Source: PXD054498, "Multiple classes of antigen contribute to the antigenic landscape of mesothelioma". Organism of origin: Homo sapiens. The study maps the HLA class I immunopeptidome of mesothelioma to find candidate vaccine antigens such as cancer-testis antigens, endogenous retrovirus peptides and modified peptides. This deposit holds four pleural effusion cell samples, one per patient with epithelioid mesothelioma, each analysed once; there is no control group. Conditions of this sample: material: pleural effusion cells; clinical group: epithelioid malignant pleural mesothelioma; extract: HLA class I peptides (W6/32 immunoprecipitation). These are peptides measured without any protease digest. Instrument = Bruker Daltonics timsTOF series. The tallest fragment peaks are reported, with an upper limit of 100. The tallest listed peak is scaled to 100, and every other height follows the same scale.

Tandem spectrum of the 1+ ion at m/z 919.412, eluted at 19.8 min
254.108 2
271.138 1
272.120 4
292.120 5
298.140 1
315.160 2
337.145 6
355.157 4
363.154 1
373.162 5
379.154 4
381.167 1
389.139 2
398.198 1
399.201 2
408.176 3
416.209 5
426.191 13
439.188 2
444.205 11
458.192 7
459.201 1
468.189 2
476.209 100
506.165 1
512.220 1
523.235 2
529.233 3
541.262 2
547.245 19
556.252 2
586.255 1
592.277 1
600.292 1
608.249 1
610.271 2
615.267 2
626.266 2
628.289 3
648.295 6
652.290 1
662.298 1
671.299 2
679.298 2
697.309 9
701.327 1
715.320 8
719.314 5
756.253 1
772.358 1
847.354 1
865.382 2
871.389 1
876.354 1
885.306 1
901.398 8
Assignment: EAATAPSSW
Certainty: 99%
Modified residues: none
Molecular formula: C40H58N10O15
Calculated mass: 918.4083 Da
Explained intensity: 82%
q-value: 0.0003
Taxon: Homo sapiens
Order not fixed by the main ion series: E1-A2
Fragment matches:
292.120,y2
379.154,y3
476.209,y4
547.245,y5
648.295,y6
719.314,y7
272.120,b3
373.162,b4
444.205,b5
541.262,b6
628.289,b7
715.320,b8
458.192,y4-18
529.233,y5-18
701.327,y7-18
772.358,y8-18
355.157,b4-18
426.191,b5-18
523.235,b6-18
610.271,b7-18
697.309,b8-18
416.209,a5
600.292,a7
901.398,p-18
315.160,internal-AATA
459.201,y4-18 M+1